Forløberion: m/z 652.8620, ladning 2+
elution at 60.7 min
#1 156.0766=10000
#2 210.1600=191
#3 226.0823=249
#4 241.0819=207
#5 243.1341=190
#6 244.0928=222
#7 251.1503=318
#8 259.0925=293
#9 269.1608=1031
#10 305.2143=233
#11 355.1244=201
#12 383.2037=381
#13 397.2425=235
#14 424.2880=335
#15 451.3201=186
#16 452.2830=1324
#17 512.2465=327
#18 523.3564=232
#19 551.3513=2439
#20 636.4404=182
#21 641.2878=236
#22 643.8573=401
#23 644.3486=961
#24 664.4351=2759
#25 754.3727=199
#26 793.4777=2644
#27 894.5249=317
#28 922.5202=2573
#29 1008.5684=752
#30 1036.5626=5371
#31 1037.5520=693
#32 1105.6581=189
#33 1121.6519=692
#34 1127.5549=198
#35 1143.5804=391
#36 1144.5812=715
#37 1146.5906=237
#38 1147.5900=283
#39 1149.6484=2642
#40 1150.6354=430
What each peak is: 156.0766 -> y1 +H; 269.1608 -> y2 +L; 383.2037 -> y3 +N; 512.2465 -> y4 +E; 641.2878 -> y5 +E; 754.3727 -> y6 +I; 452.2830 -> b1 +(tmtpro)-F; 551.3513 -> b2 +V; 664.4351 -> b3 +I; 793.4777 -> b4 +E; 922.5202 -> b5 +E; 1036.5626 -> b6 +N; 1149.6484 -> b7 +L; 251.1503 -> y2-H2O; 424.2880 -> a1; 523.3564 -> a2; 636.4404 -> a3; 894.5249 -> a5; 1008.5684 -> a6; 1121.6519 -> a7; 643.8573 -> prec-H2O(2+); 644.3486 -> prec-NH3(2+); 226.0823 -> int. EN-H2O; 241.0819 -> int. EE-H2O; 243.1341 -> int. IE; 244.0928 -> int. EN; 259.0925 -> int. EE; 305.2143 -> whole tag
Possible peptides:
  (tmtpro)-FVIEENLH | very high, 99%
Cleavages seen: 7 of 7; Specificity: one end was not made by the enzyme; Stretches of unproven order: none

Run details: Biological source: Mus musculus. The sample: extract: streptavidin-enriched biotinylated proteins; fraction: fraction 4. Digest: trypsin. These are HCD spectra.